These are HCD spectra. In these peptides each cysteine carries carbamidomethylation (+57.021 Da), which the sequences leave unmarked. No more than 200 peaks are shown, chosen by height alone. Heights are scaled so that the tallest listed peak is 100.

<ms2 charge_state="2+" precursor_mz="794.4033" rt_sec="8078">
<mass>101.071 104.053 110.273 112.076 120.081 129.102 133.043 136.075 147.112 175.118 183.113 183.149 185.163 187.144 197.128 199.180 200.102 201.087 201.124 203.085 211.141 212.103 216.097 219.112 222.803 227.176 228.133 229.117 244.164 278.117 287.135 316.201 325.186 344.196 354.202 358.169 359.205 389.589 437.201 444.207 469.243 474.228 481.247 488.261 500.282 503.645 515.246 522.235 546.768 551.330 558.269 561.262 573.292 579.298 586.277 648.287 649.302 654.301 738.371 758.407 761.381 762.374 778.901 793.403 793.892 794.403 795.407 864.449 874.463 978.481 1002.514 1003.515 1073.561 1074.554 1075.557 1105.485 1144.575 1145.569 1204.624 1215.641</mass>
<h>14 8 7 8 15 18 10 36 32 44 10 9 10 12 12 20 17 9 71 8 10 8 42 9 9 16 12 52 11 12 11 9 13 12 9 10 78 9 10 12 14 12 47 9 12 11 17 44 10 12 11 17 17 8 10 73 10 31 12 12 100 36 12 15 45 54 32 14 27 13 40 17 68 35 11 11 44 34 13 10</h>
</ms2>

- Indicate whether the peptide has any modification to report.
  No modifications to list.

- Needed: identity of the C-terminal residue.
  R, arginine.

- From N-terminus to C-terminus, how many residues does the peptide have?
  15 residues long.

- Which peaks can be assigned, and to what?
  {"175.118": "y1 +R", "359.205": "y3 +PS", "474.228": "y4 +D", "561.262": "y5 +S", "648.287": "y6 +S", "761.381": "y7 +L", "874.463": "y8 +I", "1002.514": "y9 +Q", "1073.561": "y10 +A", "1144.575": "y11 +A", "229.117": "b2 +DI", "444.207": "b4 +SQ", "515.246": "b5 +A", "586.277": "b6 +A", "201.124": "a2", "794.403": "precursor^2+", "199.180": "internal IL-28", "200.102": "internal QA", "216.097": "internal SQ", "227.176": "internal IL", "287.135": "internal SQA", "358.169": "internal SQAA", "101.071": "Imm-Q", "1003.515": "y9 13C", "1145.569": "y11 13C"}

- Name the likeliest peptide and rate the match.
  {"DISQAAQILSSDPSR": 0.99}

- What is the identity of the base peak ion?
  m/z 761.381 = y7; the last 7 residues (LSSDPSR), charge 1+.

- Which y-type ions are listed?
  y1, y3, y4, y5, y6, y7, y8, y9, y10 and y11.